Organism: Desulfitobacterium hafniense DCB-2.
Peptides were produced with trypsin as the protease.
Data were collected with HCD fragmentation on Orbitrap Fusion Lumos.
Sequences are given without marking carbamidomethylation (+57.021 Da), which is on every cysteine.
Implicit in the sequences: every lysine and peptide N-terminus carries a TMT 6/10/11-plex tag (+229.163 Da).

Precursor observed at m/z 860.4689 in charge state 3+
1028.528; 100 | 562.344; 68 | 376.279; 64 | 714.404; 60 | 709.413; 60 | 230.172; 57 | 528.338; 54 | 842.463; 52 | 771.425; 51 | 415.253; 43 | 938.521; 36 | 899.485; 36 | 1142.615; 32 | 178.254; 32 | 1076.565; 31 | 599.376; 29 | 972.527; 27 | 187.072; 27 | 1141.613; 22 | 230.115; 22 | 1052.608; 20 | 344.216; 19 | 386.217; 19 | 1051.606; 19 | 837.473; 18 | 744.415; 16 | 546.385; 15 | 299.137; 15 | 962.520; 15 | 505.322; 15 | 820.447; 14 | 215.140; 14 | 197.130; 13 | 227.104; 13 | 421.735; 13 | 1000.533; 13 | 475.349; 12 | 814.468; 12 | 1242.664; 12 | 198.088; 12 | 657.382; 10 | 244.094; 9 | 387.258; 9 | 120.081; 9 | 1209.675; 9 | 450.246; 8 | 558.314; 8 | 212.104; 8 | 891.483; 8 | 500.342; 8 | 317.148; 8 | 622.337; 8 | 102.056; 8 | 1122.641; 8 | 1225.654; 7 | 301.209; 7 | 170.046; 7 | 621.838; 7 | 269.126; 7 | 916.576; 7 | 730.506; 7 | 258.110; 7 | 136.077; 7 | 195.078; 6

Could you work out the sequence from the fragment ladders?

Precursor at m/z 860.4689 and 3+, hence neutral mass 2578.385 Da.

y series read C-terminus first; origin at water plus a proton (19.018):
y1 376.279: +357.261 = K(+229.16)
y2 505.322: +129.043 = E
y3 562.344: +57.022 = G
y4 709.413: +147.069 = F
y5 837.473: +128.060 = Q
y6 938.521: +101.048 = T
y7 1051.606: +113.085 = L/I
y8 1122.641: +71.035 = A
y9 1209.675: +87.034 = S
From the final y ion to the full peptide (MH+): 1369.72 = unidentified residues

b ions read from the N-terminal end; the starting point is a proton (1.007):
b1 344.216: +343.209 = N with the terminal +229.16
b2 415.253: +71.037 = A
b3 528.338: +113.085 = L/I
b4 599.376: +71.038 = A
b5 714.404: +115.028 = D
b6 771.425: +57.021 = G
b7 842.463: +71.038 = A
b8 899.485: +57.022 = G
b9 1028.528: +129.043 = E
b10 1141.613: +113.085 = L/I
b11 1242.664: +101.051 = T

b 1242.664 plus y 1209.675 differs from the neutral mass plus two protons by 128.06 = Q

We match the spectrum to NAIADGAGELTQSALTQFGEK, calculated mass 2578.364 Da. The ladders do not distinguish L from I.

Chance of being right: 0.99
Identified fragments:
mz,ion
102.056,imm(E)
120.081,imm(F)
187.072,internal AD
197.130,internal LT-18
212.104,internal TQ-18
215.140,internal LT
230.115,internal TQ
230.172,tag ion
244.094,internal ADG
258.110,internal AGE
299.137,internal TQS-18
317.148,internal TQS
344.216,b1
376.279,y1
387.258,a2
415.253,b2
500.342,a3
505.322,y2
528.338,b3
562.344,y3
599.376,b4
709.413,y4
714.404,b5
771.425,b6
814.468,a7
820.447,y5-17
837.473,y5
842.463,b7
899.485,b8
938.521,y6
1000.533,a9
1028.528,b9
1051.606,y7
1052.608,y7 M+1
1122.641,y8
1141.613,b10
1209.675,y9
1242.664,b11
Further peaks fit a co-eluting peptide: AEQVSFANPEYSIGEAIAVK/3 at m/z 861.14, with y2 475.349, y3 546.385, b3 558.314, b4 657.382, y5 730.506, b5 744.415, b6 891.483, y7 916.576, b7 962.520, b8 1076.565